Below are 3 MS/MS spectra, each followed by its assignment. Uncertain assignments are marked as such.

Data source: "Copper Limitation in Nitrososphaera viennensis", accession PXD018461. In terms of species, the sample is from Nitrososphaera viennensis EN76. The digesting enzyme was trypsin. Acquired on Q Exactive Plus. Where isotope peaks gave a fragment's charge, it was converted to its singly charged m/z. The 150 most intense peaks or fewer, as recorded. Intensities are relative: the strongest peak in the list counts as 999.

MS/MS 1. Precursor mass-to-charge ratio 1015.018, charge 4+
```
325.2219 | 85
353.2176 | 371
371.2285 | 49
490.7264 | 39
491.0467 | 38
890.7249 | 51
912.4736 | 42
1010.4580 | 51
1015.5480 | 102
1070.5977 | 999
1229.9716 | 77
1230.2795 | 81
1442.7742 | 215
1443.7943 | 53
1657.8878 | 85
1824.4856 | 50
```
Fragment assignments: 353.2176 -> b4-H2O; 371.2285 -> b4; 1070.5977 -> y11; 1442.7742 -> y15
Putative IDs:
#1 ALSVPAASFEGEQSEGHYGNIIMLLGAMIPGKEAGALATR (low, 60%)
#2 none of these (low, 40%)

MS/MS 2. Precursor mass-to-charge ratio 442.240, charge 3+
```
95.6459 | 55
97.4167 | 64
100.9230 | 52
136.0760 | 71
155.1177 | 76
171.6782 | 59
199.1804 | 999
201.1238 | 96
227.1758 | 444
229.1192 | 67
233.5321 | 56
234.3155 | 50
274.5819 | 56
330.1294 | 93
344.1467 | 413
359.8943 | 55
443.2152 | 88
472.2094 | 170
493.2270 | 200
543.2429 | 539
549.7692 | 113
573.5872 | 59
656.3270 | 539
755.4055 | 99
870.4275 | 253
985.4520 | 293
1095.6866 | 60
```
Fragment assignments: 199.1804 -> a2; 201.1238 -> int(ID-CO); 227.1758 -> b2; 229.1192 -> int(ID); 330.1294 -> int(DDV); 344.1467 -> int(IDD); 443.2152 -> int(IDDV); 472.2094 -> y3; 493.2270 -> y8²⁺; 543.2429 -> y4; 549.7692 -> y9²⁺; 656.3270 -> y5; 755.4055 -> y6; 870.4275 -> y7; 985.4520 -> y8
Putative IDs:
#1 ILIDDVLAHC[Carbamidomethyl]R (high, 99%)
Monoisotopic mass: 1323.6969 Da; Cleavages seen: 7 of 10; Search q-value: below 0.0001; From protein: HEPN domain-containing protein (NVIE_1886, A0A060HHL9); Species: Nitrososphaera viennensis; Residues whose order the peaks leave open: H9-R11

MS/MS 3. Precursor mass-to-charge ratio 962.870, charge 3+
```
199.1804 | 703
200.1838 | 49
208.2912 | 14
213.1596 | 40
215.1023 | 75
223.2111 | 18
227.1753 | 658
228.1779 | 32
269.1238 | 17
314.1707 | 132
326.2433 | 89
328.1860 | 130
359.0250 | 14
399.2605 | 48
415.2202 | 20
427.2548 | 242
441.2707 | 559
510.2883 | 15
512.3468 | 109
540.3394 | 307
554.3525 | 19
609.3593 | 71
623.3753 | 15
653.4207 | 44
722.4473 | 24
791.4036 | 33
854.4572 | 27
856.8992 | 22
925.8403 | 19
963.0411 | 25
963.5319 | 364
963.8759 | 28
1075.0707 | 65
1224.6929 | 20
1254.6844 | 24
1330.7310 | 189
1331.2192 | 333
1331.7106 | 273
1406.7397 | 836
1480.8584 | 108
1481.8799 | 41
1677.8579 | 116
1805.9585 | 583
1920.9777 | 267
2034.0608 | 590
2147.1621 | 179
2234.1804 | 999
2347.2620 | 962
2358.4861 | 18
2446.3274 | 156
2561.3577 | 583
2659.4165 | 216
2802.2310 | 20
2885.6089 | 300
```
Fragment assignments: 199.1804 -> a2; 200.1838 -> a2+i; 213.1596 -> int(IV); 215.1023 -> int(VD); 227.1753 -> b2; 228.1779 -> b2+i; 314.1707 -> int(VDV); 326.2433 -> b3; 328.1860 -> int(IVD); 415.2202 -> int(DVIS); 427.2548 -> int(IVDV); 441.2707 -> b4; 512.3468 -> a5; 540.3394 -> b5; 653.4207 -> b6; 722.4473 -> b7-H2O; 854.4572 -> y24³⁺; 1406.7397 -> y13; 1480.8584 -> b14; 1677.8579 -> y16; 1805.9585 -> y17; 1920.9777 -> y18; 2034.0608 -> y19; 2147.1621 -> y20; 2234.1804 -> y21; 2347.2620 -> y22; 2446.3274 -> y23; 2561.3577 -> y24
Putative IDs:
#1 IIVDVISILDKGVDTRGEAVGVYGIER (fairly high, 90%)
Monoisotopic mass: 2885.5862 Da; Cleavages seen: 11 of 26; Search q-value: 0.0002; From protein: Uncharacterized protein (NVIE_004270, A0A060HN22); Species: Nitrososphaera viennensis; Residues whose order the peaks leave open: G12-D14, T15-R27